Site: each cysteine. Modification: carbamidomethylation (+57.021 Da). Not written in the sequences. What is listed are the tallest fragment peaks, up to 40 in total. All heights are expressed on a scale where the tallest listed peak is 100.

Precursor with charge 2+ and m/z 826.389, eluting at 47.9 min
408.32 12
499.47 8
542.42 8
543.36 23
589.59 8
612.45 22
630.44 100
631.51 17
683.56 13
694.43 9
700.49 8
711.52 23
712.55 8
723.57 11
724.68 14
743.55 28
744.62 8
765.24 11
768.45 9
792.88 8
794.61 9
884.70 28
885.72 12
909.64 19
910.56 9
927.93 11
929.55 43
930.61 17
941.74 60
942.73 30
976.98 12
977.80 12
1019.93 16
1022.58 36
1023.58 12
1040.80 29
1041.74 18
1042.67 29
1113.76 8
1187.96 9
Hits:
#1 MFEMALDAISEQTR(+10.01) (confidence 0.99)
Molecular formula: C63[13C]6H112N14[15N]4O24S2 | Theoretical neutral mass: 1650.7621 Da | Intensity explained: 52% | Bond coverage: 7 of 13 | Residues the ladder does not order: M1-E3, D7-A8, E11-R14
Peak identities: y4 543.36; y5 +S 630.44; y6 +I 743.55; y8 +DA 929.55; y9 +L 1042.67; y10 +A 1113.76; b3 +MFE 408.32; b6 +MAL 723.57; b8 +DA 909.64; b9 +I 1022.58; y5-H2O 612.45; y5 13C 631.51; y6 13C 744.62; b8 13C 910.56; y8 13C 930.61; b9 13C 1023.58

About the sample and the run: Sample from Saccharomyces cerevisiae. Conditions of this sample: material: cells; medium: synthetic complete medium (SILAC light/heavy); time: early logarithmic phase. The proteins had been digested by trypsin. Spectra were recorded on LTQ Orbitrap Velos using CID fragmentation. Fragment masses are of low resolution, good to about 0.5 m/z.